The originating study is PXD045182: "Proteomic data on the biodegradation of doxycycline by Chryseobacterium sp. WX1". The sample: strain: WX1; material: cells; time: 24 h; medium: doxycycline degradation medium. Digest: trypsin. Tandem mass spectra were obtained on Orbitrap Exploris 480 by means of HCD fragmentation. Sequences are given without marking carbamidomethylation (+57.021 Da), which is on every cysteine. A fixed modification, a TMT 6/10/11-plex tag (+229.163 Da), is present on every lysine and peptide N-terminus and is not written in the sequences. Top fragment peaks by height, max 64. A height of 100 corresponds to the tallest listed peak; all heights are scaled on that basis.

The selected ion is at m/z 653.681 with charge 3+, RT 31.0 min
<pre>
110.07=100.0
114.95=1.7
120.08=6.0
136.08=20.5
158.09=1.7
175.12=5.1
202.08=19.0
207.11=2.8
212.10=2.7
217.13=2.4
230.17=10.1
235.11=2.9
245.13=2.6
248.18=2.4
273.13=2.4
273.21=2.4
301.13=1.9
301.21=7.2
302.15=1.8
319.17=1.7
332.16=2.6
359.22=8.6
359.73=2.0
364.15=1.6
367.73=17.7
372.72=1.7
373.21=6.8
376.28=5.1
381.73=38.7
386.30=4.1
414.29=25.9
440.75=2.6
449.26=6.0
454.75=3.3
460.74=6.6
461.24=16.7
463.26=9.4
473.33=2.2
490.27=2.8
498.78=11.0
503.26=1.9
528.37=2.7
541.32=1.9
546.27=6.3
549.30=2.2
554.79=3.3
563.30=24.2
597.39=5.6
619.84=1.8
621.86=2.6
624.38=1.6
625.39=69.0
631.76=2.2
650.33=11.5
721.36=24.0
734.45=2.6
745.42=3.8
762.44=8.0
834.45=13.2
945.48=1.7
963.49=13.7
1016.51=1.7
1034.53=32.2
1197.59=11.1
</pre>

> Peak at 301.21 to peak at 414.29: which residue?
Subtraction gives 113.08, which matches the residue mass of leucine or isoleucine (L/I) (113.08).

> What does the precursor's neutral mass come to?
Using (m/z − 1.00728) × 3, the mass is 1958.021 Da.

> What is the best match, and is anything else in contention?
AIPNHYAEIASPFSGR [99%]

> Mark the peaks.
175.12 = y1 +R, 319.17 = y3 +SG, 563.30 = y5 +PF, 650.33 = y6 +S, 721.36 = y7 +A, 834.45 = y8 +I, 963.49 = y9 +E, 1034.53 = y10 +A, 1197.59 = y11 +Y, 301.21 = b1 +A, 414.29 = b2 +I, 625.39 = b4 +PN, 762.44 = b5 +H, 381.73 = b5^2+, 463.26 = b6^2+ +Y, 498.78 = b7^2+ +A, 619.84 = b9^2+ +EI, 158.09 = y1-NH3, 302.15 = y3-NH3, 546.27 = y5-NH3, 945.48 = y9-H2O, 1016.51 = y10-H2O, 745.42 = b5-NH3, 372.72 = b5-H2O^2+, 373.21 = b5-NH3^2+, 454.75 = b6-NH3^2+, 490.27 = b7-NH3^2+, 554.79 = b8-NH3^2+, 273.21 = a1, 386.30 = a2, 597.39 = a4, 734.45 = a5, 207.11 = int(YA-CO), 212.10 = int(PN), 217.13 = int(PF-CO), 235.11 = int(YA), 245.13 = int(PF), 273.13 = int(HY-CO), 301.13 = int(HY), 332.16 = int(SPF), 364.15 = int(YAE), 110.07 = immonium H, 120.08 = immonium F, 136.08 = immonium Y, 230.17 = tag ion

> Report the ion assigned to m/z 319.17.
At m/z 319.17: y3, corresponding to the last 3 residues (SGR), charge 1+.

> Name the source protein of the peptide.
Efflux RND transporter periplasmic adaptor subunit (EG352_11160, A0AAD1DUX8, Chryseobacterium indologenes), residues 71 to 86 (other genes whose proteins hold it: 1).

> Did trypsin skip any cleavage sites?
None.

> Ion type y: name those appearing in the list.
y1, y3, y5, y6, y7, y8, y9, y10 and y11.